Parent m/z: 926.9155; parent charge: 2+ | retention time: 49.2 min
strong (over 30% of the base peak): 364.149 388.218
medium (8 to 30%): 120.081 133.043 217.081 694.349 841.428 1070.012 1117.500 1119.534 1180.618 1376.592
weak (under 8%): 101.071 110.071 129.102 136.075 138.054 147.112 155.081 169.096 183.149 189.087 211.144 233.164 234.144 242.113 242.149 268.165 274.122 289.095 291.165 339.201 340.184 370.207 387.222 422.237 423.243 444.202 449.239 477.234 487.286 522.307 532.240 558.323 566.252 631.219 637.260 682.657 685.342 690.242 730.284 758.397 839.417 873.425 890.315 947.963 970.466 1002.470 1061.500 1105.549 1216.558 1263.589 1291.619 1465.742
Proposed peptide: SEFIC[Carbamidomethyl]VDEDAEAVPGSK
How sure: 99%
Mods: carbamidomethylation on C5; Chemical formula: C78H121N19O31S; Precursor error: -1.7 ppm; Share of listed intensity explained: 61%; Bond coverage: 14 of 16
Fragment assignments:
* 120.081 = immonium F
* 129.102 = y1-H2O
* 133.043 = immonium C(cam)
* 147.112 = y1
* 155.081 = internal PG
* 189.087 = a2
* 217.081 = b2
* 234.144 = y2
* 242.113 = internal PGS
* 268.165 = internal AVP
* 274.122 = internal IC[Carbamidomethyl]
* 291.165 = y3
* 364.149 = b3
* 370.207 = y4-H2O
* 388.218 = y4
* 449.239 = a4
* 477.234 = b4
* 487.286 = y5
* 558.323 = y6
* 637.260 = b5
* 758.397 = y8
* 873.425 = y9
* 1002.470 = y10
* 1117.500 = y11
* 1216.558 = y12
* 1376.592 = y13

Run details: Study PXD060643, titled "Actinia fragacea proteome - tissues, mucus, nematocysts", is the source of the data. Taxon: Actinia fragacea. Experimental condition: extract: SDT buffer protein extract, trypsin digest. The enzyme used for digestion was trypsin. Acquired on Q Exactive HF.